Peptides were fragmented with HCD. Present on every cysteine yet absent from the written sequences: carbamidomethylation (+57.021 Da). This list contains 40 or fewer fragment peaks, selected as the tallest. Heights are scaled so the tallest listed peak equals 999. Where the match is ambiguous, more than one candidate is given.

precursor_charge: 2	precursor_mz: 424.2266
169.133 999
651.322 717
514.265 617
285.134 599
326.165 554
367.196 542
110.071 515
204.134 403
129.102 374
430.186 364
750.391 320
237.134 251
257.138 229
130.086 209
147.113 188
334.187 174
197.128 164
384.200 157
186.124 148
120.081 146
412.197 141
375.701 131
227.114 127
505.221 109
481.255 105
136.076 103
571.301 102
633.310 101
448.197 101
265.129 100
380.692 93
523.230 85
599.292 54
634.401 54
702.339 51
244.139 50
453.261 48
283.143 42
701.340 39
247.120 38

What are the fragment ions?
y1 +K at 147.113 | y2 +G at 204.134 | y3 +Y at 367.196 | y4 +F at 514.265 | y5 +H at 651.322 | y5^2 at 326.165 | y6 +V at 750.391 | y6^2 at 375.701 | b2 +PV at 197.128 | b3 +H at 334.187 | b4 +F at 481.255 | b6 +YG at 701.340 | y1-H2O at 129.102 | y1-NH3 at 130.086 | y2-H2O at 186.124 | a2 at 169.133 | a4 at 453.261 | internal-VH at 237.134 | internal-HF-CO at 257.138 | internal-HF at 285.134 | internal-VHF at 384.200 | internal-HFY at 448.197 | internal-HFYG at 505.221 | imm H at 110.071 | imm F at 120.081 | imm Y at 136.076

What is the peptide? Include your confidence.
PVHFYGK - near certain

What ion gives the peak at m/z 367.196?
The m/z 367.196 peak is y3, meaning the last 3 residues (YGK), charge 1+.

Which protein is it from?
Glycogen phosphorylase, liver form (PYGL, P06737), residues 200 to 206.

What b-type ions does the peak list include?
b2, b3, b4 and b6.